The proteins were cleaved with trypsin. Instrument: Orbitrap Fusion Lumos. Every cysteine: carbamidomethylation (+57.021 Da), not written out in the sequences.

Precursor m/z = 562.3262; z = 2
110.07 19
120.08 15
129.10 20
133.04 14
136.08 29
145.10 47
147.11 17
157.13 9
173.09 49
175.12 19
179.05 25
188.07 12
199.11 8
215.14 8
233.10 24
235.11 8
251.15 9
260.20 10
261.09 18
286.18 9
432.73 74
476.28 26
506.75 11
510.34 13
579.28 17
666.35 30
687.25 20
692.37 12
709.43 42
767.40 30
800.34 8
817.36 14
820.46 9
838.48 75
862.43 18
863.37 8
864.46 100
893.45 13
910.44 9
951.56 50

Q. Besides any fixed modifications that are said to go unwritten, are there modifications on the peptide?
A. None.

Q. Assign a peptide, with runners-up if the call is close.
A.
1. TAIEAQHLLK [very high, 99%]

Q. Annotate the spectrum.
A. 110.07 = immonium H; 129.10 = y1-H2O; 145.10 = a2; 147.11 = y1; 173.09 = b2; 251.15 = int. HL; 260.20 = y2; 286.18 = b3; 432.73 = b8 2+; 476.28 = y8 2+; 510.34 = y4; 709.43 = y6; 838.48 = y7; 864.46 = b8; 951.56 = y8